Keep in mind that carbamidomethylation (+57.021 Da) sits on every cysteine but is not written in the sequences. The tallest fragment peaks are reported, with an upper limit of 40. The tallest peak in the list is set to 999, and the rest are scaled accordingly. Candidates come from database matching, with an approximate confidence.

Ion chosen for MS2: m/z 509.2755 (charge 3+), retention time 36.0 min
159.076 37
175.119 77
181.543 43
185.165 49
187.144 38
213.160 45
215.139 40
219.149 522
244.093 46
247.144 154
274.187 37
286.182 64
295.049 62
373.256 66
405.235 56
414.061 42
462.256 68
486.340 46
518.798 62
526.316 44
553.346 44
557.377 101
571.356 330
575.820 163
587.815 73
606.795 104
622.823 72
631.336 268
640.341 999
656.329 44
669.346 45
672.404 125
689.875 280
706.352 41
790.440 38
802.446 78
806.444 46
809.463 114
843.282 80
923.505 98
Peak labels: [(175.119, "y_1"), (185.165, "internal-IV-CO"), (213.160, "internal-IV"), (219.149, "a_2"), (244.093, "internal-EN"), (247.144, "b_2"), (274.187, "y_2"), (373.256, "y_3"), (405.235, "y_7++"), (462.256, "y_8++"), (486.340, "y_4"), (518.798, "y_9++"), (557.377, "y_5"), (575.820, "y_10++"), (631.336, "y_11-H2O++"), (640.341, "y_11++"), (672.404, "y_6"), (689.875, "y_12++"), (809.463, "y_7"), (923.505, "y_8")]
Peptide call: FVENLNHDAIVVR - 0.99
Modified residues: none; Molecular formula: C68H108N20O20; Monoisotopic mass: 1524.8049 Da; Precursor mass error: -0.1 ppm; Organism: Homo sapiens; Observed mass: 1524.805 Da; Specificity: one end was not made by the enzyme

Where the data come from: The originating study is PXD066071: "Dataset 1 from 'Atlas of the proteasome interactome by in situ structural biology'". The origin of the sample is Homo sapiens. In situ photo-crosslinking (SDA, UV) of HCT116 cells with a tagged proteasome subunit, followed by pull-down and crosslinking mass spectrometry to map proteasome interactions. These runs are size-exclusion fractions of enriched crosslinked peptides from the 26S proteasome, measured with a BoxCar method. Protease: trypsin. Spectrometer: Orbitrap Eclipse.